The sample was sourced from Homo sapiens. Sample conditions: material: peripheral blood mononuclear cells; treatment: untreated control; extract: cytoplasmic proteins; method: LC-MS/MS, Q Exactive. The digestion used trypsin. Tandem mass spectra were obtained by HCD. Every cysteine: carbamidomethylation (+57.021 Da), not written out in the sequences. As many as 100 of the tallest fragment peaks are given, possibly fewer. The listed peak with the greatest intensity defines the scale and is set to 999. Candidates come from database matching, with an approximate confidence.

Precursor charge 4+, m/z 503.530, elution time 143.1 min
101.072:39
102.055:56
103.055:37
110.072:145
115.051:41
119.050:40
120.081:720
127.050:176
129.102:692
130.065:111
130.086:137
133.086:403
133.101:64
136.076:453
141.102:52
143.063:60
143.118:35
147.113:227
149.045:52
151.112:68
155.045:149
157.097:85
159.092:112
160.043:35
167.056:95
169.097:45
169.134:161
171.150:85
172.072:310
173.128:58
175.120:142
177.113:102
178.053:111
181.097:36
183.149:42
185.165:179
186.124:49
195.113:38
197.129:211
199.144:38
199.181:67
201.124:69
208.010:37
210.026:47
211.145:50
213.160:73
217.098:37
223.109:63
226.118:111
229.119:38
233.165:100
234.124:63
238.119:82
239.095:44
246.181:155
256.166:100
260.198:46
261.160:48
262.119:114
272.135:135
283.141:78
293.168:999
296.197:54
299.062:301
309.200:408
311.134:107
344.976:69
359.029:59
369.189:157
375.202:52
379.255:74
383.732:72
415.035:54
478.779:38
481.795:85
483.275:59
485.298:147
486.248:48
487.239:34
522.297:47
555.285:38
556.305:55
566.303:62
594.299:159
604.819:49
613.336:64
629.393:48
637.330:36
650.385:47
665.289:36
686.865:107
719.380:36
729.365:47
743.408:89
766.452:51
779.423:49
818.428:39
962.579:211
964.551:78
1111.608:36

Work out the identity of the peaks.
147.113 y1 +K
246.181 y2 +V
522.297 y4 +FE
650.385 y5 +K
779.423 y6 +E
964.551 y8 +GK
1111.608 y9 +F
556.305 y9 2+
613.336 y10 2+ +N
686.865 y11 2+ +F
743.408 y12 2+ +L
172.072 b2 +GN
129.102 y1-H2O
130.086 y1-NH3
604.819 y10-NH3 2+
155.045 b2-NH3
311.134 b4-NH3
256.166 int VGV
375.202 int LFN
102.055 immonium E
120.081 immonium F

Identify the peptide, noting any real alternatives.
1) GNVGVVLFNFGKEKFEVK [99%]

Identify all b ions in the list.
b2.